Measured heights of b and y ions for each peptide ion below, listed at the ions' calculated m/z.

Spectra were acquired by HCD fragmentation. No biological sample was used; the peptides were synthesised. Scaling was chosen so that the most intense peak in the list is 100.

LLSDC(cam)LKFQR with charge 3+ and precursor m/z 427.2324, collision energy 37
175.119;36 [y1],
227.175;6 [b2],
303.178;19 [y2],
346.216;3 [y5(2+)],
426.231;33 [y6(2+)],
450.246;82 [y3],
483.745;13 [y7(2+)],
527.261;26 [y8(2+)],
578.341;100 [y4],
691.425;53 [y5],
851.456;38 [y6],
966.483;14 [y7],
1053.515;12 [y8]

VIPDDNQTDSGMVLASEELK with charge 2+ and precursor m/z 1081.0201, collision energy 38
147.113;43 [y1],
213.160;18 [b2],
260.197;64 [y2],
389.239;23 [y3],
518.282;26 [y4],
605.314;100 [y5],
676.351;94 [y6],
789.435;77 [y7],
888.504;35 [y8],
1019.544;18 [y9],
1076.566;32 [y10],
1085.475;6 [b10],
1163.598;32 [y11],
1278.625;26 [y12],
1379.672;32 [y13]

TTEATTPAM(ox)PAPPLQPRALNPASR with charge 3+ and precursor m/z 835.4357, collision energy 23
175.119;2 [y1],
203.103;5 [b2],
332.145;3 [b3],
403.182;6 [b4],
504.230;4 [b5],
605.278;8 [b6],
708.907;15 [y13(2+)],
744.426;12 [y14(2+)],
773.368;5 [b8],
792.952;47 [y15(2+)],
866.470;6 [y16(2+)],
901.988;5 [y17(2+)],
920.403;3 [b9],
950.515;100 [y18(2+)],
1001.039;14 [y19(2+)],
1051.562;9 [y20(2+)],
1151.602;3 [y22(2+)]

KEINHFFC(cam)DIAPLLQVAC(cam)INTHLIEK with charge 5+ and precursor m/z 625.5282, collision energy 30
147.113;11 [y1],
258.145;10 [b2],
276.155;14 [y2],
385.203;3 [b6(2+)],
389.239;9 [y3],
427.740;2 [y7(2+)],
433.236;3 [y11(3+)],
458.737;3 [b7(2+)],
484.282;8 [y8(2+)],
502.324;7 [y4],
538.753;4 [b8(2+)],
564.298;28 [y9(2+)],
583.662;11 [y15(3+)],
596.266;62 [b9(2+)],
599.816;53 [y10(2+)],
622.331;3 [b5],
649.350;35 [y11(2+)],
652.808;38 [b10(2+)],
688.327;100 [b11(2+)],
713.380;18 [y12(2+)],
736.853;27 [b12(2+)],
740.430;7 [y6],
769.922;14 [y13(2+)],
793.395;36 [b13(2+)],
826.464;4 [y14(2+)],
849.937;7 [b14(2+)],
854.473;19 [y7],
874.990;10 [y15(2+)],
967.557;11 [y8],
1127.588;7 [y9],
1198.625;11 [y10],
1297.693;4 [y11],
1304.609;3 [b10],
1375.646;8 [b11]

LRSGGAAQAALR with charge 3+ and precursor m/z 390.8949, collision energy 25
175.119;13 [y1],
180.124;1 [y3(2+)],
215.642;3 [y4(2+)],
236.137;1 [b5(2+)],
270.192;2 [b2],
271.656;6 [b6(2+)],
279.672;3 [y5(2+)],
288.203;13 [y2],
307.174;19 [b7(2+)],
315.190;1 [y6(2+)],
359.240;41 [y3],
371.204;7 [b8(2+)],
379.219;1 [y8(2+)],
406.722;3 [b9(2+)],
407.730;1 [y9(2+)],
414.246;1 [b4],
430.277;100 [y4],
471.267;13 [b5],
529.297;1 [y11(2+)],
542.305;100 [b6],
558.336;38 [y5],
613.342;54 [b7],
629.373;4 [y6],
741.400;11 [b8],
812.437;1 [b9],
883.474;1 [b10]

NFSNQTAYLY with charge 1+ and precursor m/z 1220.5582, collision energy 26
262.119;23 [b2],
349.151;10 [b3],
463.194;11 [b4],
591.252;54 [b5],
692.300;49 [b6],
758.372;10 [y6],
763.337;85 [b7],
926.400;100 [b8],
959.447;9 [y8],
1039.484;84 [b9]

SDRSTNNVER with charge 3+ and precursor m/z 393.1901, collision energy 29
175.119;100 [y1],
304.162;100 [y2],
359.167;8 [b3],
403.230;41 [y3],
517.273;32 [y4],
547.247;23 [b5],
661.290;32 [b6],
775.333;21 [b7]